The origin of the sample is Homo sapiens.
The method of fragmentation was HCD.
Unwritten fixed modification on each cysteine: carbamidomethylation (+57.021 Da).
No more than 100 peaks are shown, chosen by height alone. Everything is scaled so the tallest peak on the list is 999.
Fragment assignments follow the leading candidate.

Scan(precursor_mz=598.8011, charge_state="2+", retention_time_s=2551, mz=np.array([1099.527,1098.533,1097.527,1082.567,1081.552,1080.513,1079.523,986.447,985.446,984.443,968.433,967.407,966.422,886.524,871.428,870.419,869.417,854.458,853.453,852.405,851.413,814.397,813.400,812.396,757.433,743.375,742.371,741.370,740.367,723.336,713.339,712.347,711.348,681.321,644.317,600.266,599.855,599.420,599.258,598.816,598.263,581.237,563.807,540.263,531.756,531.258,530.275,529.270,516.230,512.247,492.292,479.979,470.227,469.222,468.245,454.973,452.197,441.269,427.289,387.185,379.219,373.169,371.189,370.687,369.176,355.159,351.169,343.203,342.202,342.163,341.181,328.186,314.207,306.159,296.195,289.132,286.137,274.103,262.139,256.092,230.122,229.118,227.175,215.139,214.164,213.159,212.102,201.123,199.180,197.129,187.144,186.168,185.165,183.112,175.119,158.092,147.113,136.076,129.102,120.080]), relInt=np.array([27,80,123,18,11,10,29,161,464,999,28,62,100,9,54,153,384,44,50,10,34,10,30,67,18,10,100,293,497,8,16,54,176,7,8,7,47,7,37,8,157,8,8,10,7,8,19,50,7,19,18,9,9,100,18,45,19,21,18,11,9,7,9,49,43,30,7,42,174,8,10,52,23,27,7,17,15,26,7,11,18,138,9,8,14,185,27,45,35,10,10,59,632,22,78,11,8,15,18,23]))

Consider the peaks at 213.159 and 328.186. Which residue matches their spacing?
Difference 115.027, in line with aspartate (D) (residue mass 115.027).

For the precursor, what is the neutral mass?
1195.588 Da, the result of (m/z minus 1.00728) times 2.

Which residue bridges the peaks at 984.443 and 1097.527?
Difference 113.084, in line with leucine or isoleucine (L/I) (residue mass 113.084).

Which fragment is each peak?
136.08 -> imm(Y), 158.09 -> y1-NH3, 175.12 -> y1, 185.17 -> a2, 186.17 -> a2 iso1, 187.14 -> internal TI-CO, 197.13 -> internal TI-H2O, 201.12 -> internal LD-CO, 213.16 -> b2, 214.16 -> b2 iso1, 215.14 -> internal TI, 229.12 -> internal LD, 230.12 -> internal LD iso1, 256.09 -> internal DGT-H2O, 274.10 -> internal DGT, 286.14 -> internal LDG, 289.13 -> y2-NH3, 306.16 -> y2, 328.19 -> b3, 387.19 -> internal LDGT, 452.20 -> y3-NH3, 468.25 -> b5-H2O, 469.22 -> y3, 470.23 -> y3 iso1, 540.26 -> y9-H2O^2, 581.24 -> y4-NH3, 711.35 -> y5, 712.35 -> y5 iso1, 812.40 -> y6, 813.40 -> y6 iso1, 814.40 -> y6 iso2, 851.41 -> y7-H2O, 869.42 -> y7, 870.42 -> y7 iso1, 871.43 -> y7 iso2, 984.44 -> y8, 985.45 -> y8 iso1, 986.45 -> y8 iso2, 1079.52 -> y9-H2O, 1097.53 -> y9, 1098.53 -> y9 iso1, 1099.53 -> y9 iso2

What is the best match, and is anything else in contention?
VLDGTIEYMR 99%